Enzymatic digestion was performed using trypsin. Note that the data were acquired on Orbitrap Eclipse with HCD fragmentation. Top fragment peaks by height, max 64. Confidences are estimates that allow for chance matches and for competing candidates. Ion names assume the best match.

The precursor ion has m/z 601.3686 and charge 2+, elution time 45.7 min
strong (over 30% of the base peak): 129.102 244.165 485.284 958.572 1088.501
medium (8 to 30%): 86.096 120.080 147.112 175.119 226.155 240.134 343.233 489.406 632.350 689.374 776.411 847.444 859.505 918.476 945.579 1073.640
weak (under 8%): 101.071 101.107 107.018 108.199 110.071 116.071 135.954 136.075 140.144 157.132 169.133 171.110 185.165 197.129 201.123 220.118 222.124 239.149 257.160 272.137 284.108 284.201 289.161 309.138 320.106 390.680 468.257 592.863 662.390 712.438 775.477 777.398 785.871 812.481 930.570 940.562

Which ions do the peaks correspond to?
- y1 +K, 147.112
- y2 +P, 244.165
- y3 +V, 343.233
- y6 +ATF, 662.390
- y7 +L, 775.477
- y9 +GL, 945.579
- y10 +Q, 1073.640
- b2 +KQ, 257.160
- b7, 712.438
- b8 +F, 859.505
- b9 +V, 958.572
- y1-H2O, 129.102
- y2-H2O, 226.155
- b2-H2O, 239.149
- b2-NH3, 240.134
- b9-H2O, 940.562
- a1, 101.107
- precursor-NH3++, 592.863
- VP-CO internal, 169.133
- VP internal, 197.129
- imm. L/I, 86.096
- imm. Q, 101.071
- imm. F, 120.080

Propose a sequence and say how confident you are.
  KQGLLATFVPK, near certain

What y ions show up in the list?
y1, y2, y3, y6, y7, y9 and y10.

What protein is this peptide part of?
(thale cress) hypothetical protein (AT9943_LOCUS13494, A0A7G2EWY9), residues 662 to 672 (shared; other genes: 7).